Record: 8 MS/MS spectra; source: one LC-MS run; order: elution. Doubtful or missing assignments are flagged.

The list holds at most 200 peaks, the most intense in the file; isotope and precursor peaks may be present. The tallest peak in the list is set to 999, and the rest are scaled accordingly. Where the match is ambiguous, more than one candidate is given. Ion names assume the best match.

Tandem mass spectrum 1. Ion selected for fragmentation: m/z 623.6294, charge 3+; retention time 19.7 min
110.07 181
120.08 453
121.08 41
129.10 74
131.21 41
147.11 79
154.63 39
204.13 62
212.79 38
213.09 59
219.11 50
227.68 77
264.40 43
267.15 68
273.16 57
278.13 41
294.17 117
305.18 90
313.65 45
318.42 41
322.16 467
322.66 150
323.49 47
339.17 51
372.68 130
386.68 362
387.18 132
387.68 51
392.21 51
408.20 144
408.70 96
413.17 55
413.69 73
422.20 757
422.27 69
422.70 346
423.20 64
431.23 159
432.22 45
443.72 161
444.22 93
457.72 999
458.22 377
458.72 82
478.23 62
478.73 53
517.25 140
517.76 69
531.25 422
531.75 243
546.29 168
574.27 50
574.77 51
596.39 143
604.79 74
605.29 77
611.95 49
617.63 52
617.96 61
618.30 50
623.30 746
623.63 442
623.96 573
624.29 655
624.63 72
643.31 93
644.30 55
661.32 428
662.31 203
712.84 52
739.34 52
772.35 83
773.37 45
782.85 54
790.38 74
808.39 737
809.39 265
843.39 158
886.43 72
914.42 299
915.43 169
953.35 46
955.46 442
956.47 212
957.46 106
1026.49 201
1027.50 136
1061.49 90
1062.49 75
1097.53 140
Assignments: 147.11: y1 +K, 204.13: y2 +G, 305.18: y3 +T, 392.21: y4 +S, 546.29: y6 +T[Dehydrated]A, 661.32: y7 +D, 808.39: y8 +F, 955.46: y9 +F, 478.23: y9++, 1026.49: y10 +A, 1097.53: y11 +A, 294.17: b2 +HR, 431.23: b3 +H, 643.31: b5 +PD, 322.16: b5++, 772.35: b6 +E, 386.68: b6++, 843.39: b7 +A, 422.20: b7++, 914.42: b8 +A, 457.72: b8++, 1061.49: b9 +F, 531.25: b9++, 604.79: b10++ +F, 739.34: b13++ +DT[Dehydrated]A, 782.85: b14++ +S, 129.10: y1-H2O, 790.38: y8-H2O, 313.65: b5-NH3++, 413.69: b7-NH3++, 886.43: a8, 617.63: parent-H2O+++, 623.63: parent+++, 213.09: int(PD), 219.11: int(AF), 413.17: int(PDEA), 110.07: imm. H, 120.08: imm. F, 121.08: imm. F isotope, 322.66: b5++ isotope, 387.18: b6++ isotope, 387.68: b6++ 2nd isotope, 422.70: b7++ isotope, 423.20: b7++ 2nd isotope, 458.22: b8++ isotope, 458.72: b8++ 2nd isotope, 531.75: b9++ isotope, 605.29: b10++ isotope, 617.96: parent-H2O+++ isotope, 623.96: parent+++ isotope, 624.29: parent+++ 2nd isotope, 624.63: parent+++ 3rd isotope, 662.31: y7 isotope, 809.39: y8 isotope, 915.43: b8 isotope, 956.47: y9 isotope, 1027.50: y10 isotope, 1062.49: b9 isotope
Match: HRHPDEAAFFDT[Dehydrated]ASTGK 80%

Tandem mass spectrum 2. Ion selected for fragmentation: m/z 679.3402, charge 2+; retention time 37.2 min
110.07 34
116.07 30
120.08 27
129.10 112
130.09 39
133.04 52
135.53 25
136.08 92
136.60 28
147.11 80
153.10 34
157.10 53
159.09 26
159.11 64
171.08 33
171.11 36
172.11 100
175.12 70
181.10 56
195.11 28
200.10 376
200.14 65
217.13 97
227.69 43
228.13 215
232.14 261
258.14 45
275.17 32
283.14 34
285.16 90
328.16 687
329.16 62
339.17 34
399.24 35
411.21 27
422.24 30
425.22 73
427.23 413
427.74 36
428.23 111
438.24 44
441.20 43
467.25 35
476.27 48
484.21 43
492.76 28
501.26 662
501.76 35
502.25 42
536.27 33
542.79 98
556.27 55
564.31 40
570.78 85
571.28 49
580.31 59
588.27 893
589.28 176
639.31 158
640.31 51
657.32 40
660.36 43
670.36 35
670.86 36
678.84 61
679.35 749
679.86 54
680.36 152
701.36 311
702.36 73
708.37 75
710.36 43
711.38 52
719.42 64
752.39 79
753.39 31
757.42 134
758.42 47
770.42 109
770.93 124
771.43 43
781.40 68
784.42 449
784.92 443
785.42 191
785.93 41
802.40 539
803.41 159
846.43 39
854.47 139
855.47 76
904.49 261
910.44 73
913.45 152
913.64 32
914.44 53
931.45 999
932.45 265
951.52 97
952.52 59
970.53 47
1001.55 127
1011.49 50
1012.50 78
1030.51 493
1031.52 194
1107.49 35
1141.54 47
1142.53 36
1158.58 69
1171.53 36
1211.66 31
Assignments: 175.12: y1 +R, 232.14: y2 +G, 588.27: y6, 701.36: y7 +I, 802.40: y8 +T, 931.45: y9 +E, 1030.51: y10 +V, 1158.58: y11 +Q, 200.10: b2 +[Carbamyl]-GV, 328.16: b3 +Q, 427.23: b4 +V, 556.27: b5 +E, 657.32: b6 +T, 484.21: y5-NH3, 1012.50: y10-H2O, 1141.54: y11-NH3, 570.78: y11-H2O++, 639.31: b6-H2O, 752.39: b7-H2O, 172.11: a2, 399.24: a4, 200.14: int(VQ-CO), 228.13: int(VQ), 329.16: b3 isotope, 428.23: b4 isotope, 571.28: y11-H2O++ isotope, 589.28: y6 isotope, 640.31: b6-H2O isotope, 702.36: y7 isotope, 753.39: b7-H2O isotope, 803.41: y8 isotope, 932.45: y9 isotope, 1031.52: y10 isotope
Match: [Carbamyl]-GVQVETISPGDGR 90%

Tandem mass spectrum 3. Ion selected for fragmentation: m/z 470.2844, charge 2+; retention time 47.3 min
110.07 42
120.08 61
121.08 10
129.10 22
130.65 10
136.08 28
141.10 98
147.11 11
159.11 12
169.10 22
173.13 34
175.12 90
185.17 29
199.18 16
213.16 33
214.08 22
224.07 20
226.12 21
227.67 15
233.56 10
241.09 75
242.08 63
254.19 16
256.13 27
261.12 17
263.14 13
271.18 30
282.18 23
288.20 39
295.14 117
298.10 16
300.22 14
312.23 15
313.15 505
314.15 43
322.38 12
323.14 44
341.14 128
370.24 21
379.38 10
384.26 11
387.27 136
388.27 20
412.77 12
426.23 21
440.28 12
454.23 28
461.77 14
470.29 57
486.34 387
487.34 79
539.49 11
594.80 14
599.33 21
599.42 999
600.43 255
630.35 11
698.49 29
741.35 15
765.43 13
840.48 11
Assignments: 175.12: y1 +R, 288.20: y2 +L, 387.27: y3 +V, 486.34: y4 +V, 599.42: y5 +I, 300.22: y5++, 698.49: y6 +V, 384.26: y7++ +S[Dehydrated], 242.08: b3 +GDS[Dehydrated], 341.14: b4 +V, 454.23: b5 +I, 271.18: y2-NH3, 370.24: y3-NH3, 224.07: b3-H2O, 323.14: b4-H2O, 214.08: a3, 313.15: a4, 426.23: a5, 461.77: parent-NH3++, 141.10: int(S[Dehydrated]V-CO), 169.10: int(S[Dehydrated]V), 185.17: int(VI-CO), 213.16: int(VI), 282.18: int(S[Dehydrated]VI), 312.23: int(VIV), 314.15: a4 isotope, 388.27: y3 isotope, 487.34: y4 isotope, 600.43: y5 isotope
Match: GDS[Dehydrated]VIVVLR 60%; else GD[Dehydrated]SVIVVLR 30%
The doubt is over which residue is modified.

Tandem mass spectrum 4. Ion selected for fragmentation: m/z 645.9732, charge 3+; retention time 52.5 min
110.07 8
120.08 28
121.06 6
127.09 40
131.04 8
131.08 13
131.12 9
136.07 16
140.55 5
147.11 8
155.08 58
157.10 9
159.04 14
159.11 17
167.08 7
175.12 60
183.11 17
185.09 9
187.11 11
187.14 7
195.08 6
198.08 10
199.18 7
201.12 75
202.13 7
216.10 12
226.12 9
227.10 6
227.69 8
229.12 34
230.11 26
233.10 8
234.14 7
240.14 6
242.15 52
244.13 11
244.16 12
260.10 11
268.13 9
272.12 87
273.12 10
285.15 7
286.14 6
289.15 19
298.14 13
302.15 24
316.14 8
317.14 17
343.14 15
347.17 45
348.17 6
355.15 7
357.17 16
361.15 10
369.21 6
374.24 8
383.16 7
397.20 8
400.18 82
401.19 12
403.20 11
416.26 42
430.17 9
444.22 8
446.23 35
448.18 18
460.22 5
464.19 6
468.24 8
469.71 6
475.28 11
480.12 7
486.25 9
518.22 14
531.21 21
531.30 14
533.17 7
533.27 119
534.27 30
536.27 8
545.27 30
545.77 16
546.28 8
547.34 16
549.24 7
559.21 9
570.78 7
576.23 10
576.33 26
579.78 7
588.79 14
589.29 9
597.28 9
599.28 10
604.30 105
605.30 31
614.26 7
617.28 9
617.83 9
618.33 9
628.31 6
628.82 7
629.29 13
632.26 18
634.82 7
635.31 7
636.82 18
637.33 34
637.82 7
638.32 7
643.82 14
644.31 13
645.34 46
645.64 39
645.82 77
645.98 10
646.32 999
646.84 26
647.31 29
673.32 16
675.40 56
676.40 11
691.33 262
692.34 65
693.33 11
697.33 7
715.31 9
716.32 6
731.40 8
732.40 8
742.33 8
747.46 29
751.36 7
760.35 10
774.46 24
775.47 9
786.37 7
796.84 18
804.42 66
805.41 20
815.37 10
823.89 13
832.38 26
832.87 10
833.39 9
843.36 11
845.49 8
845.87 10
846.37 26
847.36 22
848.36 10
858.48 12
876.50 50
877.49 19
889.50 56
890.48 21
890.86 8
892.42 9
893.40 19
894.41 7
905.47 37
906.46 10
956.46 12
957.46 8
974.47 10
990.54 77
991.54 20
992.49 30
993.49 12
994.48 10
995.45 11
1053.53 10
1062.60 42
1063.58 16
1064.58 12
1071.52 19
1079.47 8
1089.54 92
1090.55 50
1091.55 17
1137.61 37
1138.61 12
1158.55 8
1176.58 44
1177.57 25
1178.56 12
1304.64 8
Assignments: 175.12: y1 +R, 347.17: y3 +GD, 446.23: y4 +V, 533.27: y5 +S, 604.30: y6 +A, 691.33: y7 +S, 804.42: y8 +L, 905.47: y9 +T, 992.49: y10 +S, 1089.54: y11 +P, 545.27: y11++, 1176.58: y12 +S, 588.79: y12++, 1304.64: y13 +Q, 159.04: b1 +[Carbamyl]-D, 272.12: b2 +I, 400.18: b3 +Q, 531.21: b4 +M, 632.26: b5 +T, 847.36: b7 +QS, 273.12: y2-NH3, 673.32: y7-H2O, 536.27: y11-H2O++, 643.82: y13-H2O++, 760.35: y15-NH3++, 823.89: y16-H2O++, 614.26: b5-H2O, 131.04: a1, 244.13: a2, 157.10: int(VG), 159.11: int(SV-CO), 167.08: int(SP-H2O), 183.11: int(LS-H2O), 185.09: int(SP), 187.11: int(SV), 198.08: int(QS-H2O), 201.12: int(LS), 216.10: int(QS), 230.11: int(TQ), 233.10: int(MT), 242.15: int(IQ), 260.10: int(QM), 317.14: int(TQS), 343.14: int(QMT-H2O), 361.15: int(QMT), 448.18: int(MTQS), 486.25: int(PSTLS), 202.13: int(LS) isotope, 401.19: b3 isotope, 534.27: y5 isotope, 545.77: y11++ isotope, 546.28: y11++ 2nd isotope, 589.29: y12++ isotope, 605.30: y6 isotope, 644.31: y13-H2O++ isotope, 692.34: y7 isotope, 693.33: y7 2nd isotope, 848.36: b7 isotope, 1090.55: y11 isotope, 1091.55: y11 2nd isotope
Match: [Carbamyl]-DIQMTQSPSTLSASVGDR 85%

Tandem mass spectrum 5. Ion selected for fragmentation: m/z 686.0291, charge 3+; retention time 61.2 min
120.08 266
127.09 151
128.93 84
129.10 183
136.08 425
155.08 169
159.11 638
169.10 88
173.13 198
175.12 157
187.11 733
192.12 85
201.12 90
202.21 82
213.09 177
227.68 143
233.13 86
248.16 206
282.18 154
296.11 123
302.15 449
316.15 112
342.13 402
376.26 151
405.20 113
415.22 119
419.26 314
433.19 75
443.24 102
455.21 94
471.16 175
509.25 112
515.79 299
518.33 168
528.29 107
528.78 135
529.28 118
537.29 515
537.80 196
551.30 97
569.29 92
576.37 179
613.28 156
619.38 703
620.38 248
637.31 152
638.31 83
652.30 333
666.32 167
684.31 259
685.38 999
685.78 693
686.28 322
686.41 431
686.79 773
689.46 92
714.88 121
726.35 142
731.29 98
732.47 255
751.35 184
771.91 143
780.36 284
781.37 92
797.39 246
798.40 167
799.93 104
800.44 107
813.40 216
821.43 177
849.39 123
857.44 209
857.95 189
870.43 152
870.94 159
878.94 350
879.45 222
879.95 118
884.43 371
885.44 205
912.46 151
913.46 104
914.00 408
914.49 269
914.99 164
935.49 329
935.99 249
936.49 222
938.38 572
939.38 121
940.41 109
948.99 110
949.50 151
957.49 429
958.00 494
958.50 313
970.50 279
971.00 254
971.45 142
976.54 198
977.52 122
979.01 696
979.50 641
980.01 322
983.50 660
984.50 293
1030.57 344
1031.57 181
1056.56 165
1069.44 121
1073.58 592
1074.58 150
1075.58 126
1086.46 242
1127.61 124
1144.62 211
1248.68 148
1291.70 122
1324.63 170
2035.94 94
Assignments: 248.16: y2 +TK, 419.26: y3 +K[Carbamyl], 518.33: y4 +V, 619.38: y5 +T, 732.47: y6 +L, 976.54: y8 +DE, 1073.58: y9 +P, 537.29: y9++, 1144.62: y10 +A, 1291.70: y11 +F, 714.88: y12++ +H, 771.91: y13++ +N, 821.43: y14++ +V, 878.94: y15++ +D, 935.49: y16++ +L, 979.01: y17++ +S, 187.11: b2 +VS, 415.22: b4 +LD, 912.46: b8, 983.50: b9 +A, 1324.63: b12 +PDE, 129.10: y1-H2O, 1056.56: y9-NH3, 528.29: y9-H2O++, 528.78: y9-NH3++, 1127.61: y10-NH3, 870.43: y15-NH3++, 970.50: y17-NH3++, 169.10: b2-H2O, 282.18: b3-H2O, 159.11: a2, 173.13: int(SL-CO), 201.12: int(SL), 213.09: int(PD), 316.15: int(SLD), 342.13: int(PDE), 455.21: int(PDEL), 120.08: imm. F, 529.28: y9-NH3++ isotope, 537.80: y9++ isotope, 620.38: y5 isotope, 870.94: y15-NH3++ isotope, 879.45: y15++ isotope, 879.95: y15++ 2nd isotope, 913.46: b8 isotope, 935.99: y16++ isotope, 936.49: y16++ 2nd isotope, 971.00: y17-NH3++ isotope, 984.50: b9 isotope, 1074.58: y9 isotope, 1075.58: y9 2nd isotope
Match: VSLDVNHFAPDELTVK[Carbamyl]TK 90%

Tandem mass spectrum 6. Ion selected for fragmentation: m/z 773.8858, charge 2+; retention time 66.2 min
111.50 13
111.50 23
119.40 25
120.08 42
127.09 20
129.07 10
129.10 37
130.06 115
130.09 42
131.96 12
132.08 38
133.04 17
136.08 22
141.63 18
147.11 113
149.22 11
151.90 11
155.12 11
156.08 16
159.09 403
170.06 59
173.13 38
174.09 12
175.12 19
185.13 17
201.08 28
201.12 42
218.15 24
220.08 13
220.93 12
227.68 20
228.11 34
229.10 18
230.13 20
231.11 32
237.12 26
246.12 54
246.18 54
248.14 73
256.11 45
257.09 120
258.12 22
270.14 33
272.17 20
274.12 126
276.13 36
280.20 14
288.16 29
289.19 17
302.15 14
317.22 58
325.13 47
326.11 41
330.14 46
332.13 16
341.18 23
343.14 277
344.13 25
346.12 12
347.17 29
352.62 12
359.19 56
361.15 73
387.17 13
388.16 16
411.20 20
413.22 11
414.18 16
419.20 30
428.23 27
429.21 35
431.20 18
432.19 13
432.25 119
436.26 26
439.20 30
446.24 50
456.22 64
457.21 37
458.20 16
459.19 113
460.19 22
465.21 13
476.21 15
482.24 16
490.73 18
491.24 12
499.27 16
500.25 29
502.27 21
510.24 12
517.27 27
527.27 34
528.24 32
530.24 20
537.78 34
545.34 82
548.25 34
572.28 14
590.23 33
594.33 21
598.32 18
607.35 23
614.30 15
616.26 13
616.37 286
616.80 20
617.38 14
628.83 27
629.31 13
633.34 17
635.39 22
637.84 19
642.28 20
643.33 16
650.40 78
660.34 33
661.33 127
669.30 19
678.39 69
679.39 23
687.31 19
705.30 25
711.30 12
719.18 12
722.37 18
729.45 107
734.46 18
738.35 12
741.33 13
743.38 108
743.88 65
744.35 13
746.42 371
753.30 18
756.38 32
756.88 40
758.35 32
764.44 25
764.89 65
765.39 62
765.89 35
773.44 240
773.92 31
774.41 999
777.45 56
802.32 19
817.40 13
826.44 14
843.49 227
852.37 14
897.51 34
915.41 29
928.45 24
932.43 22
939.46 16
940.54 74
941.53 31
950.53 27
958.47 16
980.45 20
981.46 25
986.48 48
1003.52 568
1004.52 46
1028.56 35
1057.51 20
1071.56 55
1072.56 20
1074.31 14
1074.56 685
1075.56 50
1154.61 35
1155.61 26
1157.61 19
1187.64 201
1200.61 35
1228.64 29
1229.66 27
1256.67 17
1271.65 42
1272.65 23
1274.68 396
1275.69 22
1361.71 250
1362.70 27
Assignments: 147.11: y1 +K, 218.15: y2 +A, 289.19: y3 +A, 436.26: y4 +F, 607.35: y5 +K[Carbamyl], 678.39: y6 +A, 777.45: y7 +V, 940.54: y8 +Y, 1071.56: y9 +M, 1200.61: y10 +E, 1271.65: y11 +A, 276.13: b2 +QF, 347.17: b3 +A, 476.21: b4 +E, 129.10: y1-H2O, 130.09: y1-NH3, 201.12: y2-NH3, 272.17: y3-NH3, 258.12: b2-H2O, 330.14: b3-NH3, 458.20: b4-H2O, 459.19: b4-NH3, 590.23: b5-NH3, 753.30: b6-NH3, 852.37: b7-NH3, 248.14: a2, 764.89: parent-H2O++, 120.08: imm. F, 136.08: imm. Y, 679.39: y6 isotope, 765.39: parent-H2O++ isotope, 765.89: parent-H2O++ 2nd isotope, 1072.56: y9 isotope, 1272.65: y11 isotope
Match: QFAEMYVAK[Carbamyl]FAAK 40%

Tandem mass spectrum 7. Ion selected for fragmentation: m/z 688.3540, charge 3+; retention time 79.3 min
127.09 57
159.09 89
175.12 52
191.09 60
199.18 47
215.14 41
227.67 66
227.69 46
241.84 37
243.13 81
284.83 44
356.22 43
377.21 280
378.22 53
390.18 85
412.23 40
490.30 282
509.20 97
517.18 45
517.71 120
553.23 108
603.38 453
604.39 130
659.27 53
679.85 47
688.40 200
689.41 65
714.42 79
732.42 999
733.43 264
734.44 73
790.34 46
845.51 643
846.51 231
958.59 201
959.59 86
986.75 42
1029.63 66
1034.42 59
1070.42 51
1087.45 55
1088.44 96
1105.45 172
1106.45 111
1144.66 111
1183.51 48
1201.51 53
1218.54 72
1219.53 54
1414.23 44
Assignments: 175.12: y1 +R, 377.21: y3 +TT, 490.30: y4 +L, 603.38: y5 +I, 732.42: y6 +E, 845.51: y7 +I, 958.59: y8 +L, 1029.63: y9 +A, 1144.66: y10 +D, 390.18: b3 +[Carbamyl]-SMK, 790.34: b8, 1034.42: b10 +ED, 517.71: b10++, 1105.45: b11 +A, 553.23: b11++, 1218.54: b12 +L, 714.42: y6-H2O, 659.27: b7-NH3, 509.20: b10-NH3++, 1087.45: b11-H2O, 1088.44: b11-NH3, 1201.51: b12-NH3, 215.14: int(LT), 243.13: int(IE), 356.22: int(LIE), 378.22: y3 isotope, 604.39: y5 isotope, 733.43: y6 isotope, 734.44: y6 2nd isotope, 846.51: y7 isotope, 959.59: y8 isotope, 1106.45: b11 isotope, 1219.53: b12 isotope
Match: [Carbamyl]-SMKGAGTNEDALIEILTTR 60%; else SMK[Carbamyl]GAGTNEDALIEILTTR 25%
The doubt is over which residue is modified.

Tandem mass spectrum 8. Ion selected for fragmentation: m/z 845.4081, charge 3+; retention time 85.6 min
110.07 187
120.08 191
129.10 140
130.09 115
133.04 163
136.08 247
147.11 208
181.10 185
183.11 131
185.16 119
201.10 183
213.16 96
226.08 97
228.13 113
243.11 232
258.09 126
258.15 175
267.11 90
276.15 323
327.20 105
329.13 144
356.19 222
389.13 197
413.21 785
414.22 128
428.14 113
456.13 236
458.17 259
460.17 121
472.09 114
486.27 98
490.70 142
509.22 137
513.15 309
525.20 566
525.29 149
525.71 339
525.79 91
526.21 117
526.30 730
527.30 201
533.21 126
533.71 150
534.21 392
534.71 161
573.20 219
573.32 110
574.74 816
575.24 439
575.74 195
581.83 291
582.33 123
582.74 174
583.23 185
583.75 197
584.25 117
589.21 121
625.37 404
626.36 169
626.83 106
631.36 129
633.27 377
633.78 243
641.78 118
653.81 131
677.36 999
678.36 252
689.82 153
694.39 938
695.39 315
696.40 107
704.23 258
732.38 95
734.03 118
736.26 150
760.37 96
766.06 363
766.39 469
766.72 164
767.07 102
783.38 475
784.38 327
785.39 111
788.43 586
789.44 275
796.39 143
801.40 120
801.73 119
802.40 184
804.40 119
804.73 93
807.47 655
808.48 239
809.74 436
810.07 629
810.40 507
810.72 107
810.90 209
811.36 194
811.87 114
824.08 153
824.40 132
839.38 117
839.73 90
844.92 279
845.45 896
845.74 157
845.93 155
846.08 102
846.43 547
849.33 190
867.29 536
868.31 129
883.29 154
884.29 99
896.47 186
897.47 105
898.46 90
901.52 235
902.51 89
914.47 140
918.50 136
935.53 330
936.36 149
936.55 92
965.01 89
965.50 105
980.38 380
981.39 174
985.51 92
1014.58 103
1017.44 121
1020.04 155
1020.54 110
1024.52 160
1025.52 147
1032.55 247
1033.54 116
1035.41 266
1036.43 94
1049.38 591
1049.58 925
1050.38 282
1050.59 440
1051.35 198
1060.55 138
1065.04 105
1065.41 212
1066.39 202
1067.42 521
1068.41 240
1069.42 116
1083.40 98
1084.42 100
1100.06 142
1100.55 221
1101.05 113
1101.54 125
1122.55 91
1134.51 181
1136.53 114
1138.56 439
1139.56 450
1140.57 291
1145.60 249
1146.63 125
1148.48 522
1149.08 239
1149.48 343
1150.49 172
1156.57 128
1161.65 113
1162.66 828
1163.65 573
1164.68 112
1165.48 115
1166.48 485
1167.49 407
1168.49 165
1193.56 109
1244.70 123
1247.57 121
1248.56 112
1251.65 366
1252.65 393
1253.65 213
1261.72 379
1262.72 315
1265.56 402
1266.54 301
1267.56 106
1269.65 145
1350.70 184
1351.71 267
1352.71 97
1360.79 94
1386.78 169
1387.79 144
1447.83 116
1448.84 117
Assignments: no ion series assigned
Match: unknown

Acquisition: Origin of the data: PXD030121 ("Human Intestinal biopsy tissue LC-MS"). The sample was taken from Homo sapiens. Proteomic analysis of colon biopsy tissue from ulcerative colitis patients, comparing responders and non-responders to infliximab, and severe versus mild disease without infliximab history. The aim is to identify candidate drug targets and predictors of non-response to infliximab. Sample details: material: colon biopsy tissue; clinical group: severe ulcerative colitis; treatment: none (no infliximab history). Enzyme used for proteolysis: trypsin. The instrument in this experiment was Orbitrap Exploris 480; ions were fragmented by HCD.